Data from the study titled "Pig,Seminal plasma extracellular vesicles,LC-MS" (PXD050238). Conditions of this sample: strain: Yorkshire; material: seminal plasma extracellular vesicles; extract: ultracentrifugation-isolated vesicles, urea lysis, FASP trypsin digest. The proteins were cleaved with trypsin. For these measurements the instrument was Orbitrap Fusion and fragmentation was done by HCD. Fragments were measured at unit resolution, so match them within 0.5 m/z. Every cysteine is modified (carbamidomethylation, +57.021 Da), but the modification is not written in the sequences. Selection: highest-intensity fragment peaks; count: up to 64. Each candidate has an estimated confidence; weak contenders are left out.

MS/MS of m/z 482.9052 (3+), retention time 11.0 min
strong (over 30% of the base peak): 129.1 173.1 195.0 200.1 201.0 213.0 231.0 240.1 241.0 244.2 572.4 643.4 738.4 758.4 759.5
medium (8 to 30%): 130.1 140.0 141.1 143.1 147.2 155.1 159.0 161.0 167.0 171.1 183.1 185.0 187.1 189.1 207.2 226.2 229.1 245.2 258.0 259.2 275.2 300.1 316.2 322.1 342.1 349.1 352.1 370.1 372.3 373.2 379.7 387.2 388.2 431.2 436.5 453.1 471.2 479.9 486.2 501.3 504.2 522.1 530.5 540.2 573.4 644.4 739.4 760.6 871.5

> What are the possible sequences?
EEETSIDAAEKPK (confidence 99%)

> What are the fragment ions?
129.1 is y1-H2O | 147.2 is y1 | 226.2 is y2-H2O | 231.0 is a2 | 244.2 is y2 | 372.3 is y3 | 373.2 is y3 isotope | 379.7 is y7^2 | 436.5 is y8^2 | 471.2 is b4-H2O | 479.9 is y9^2 | 501.3 is y4 | 530.5 is y10^2 | 572.4 is y5 | 573.4 is y5 isotope | 643.4 is y6 | 758.4 is y7 | 759.5 is y7 isotope | 871.5 is y8

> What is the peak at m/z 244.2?
The signal at m/z 244.2 is annotated y2: the last 2 residues (PK), charge 1+.

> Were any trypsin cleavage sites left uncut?
It has none.

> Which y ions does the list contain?
y1, y2, y3, y4, y5, y6, y7, y8, y9 and y10.

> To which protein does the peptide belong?
Monocarboxylate transporter 1 (SMCT1, B2CZF5), residues 464 to 476 (not unique: other genes encoding it, 3).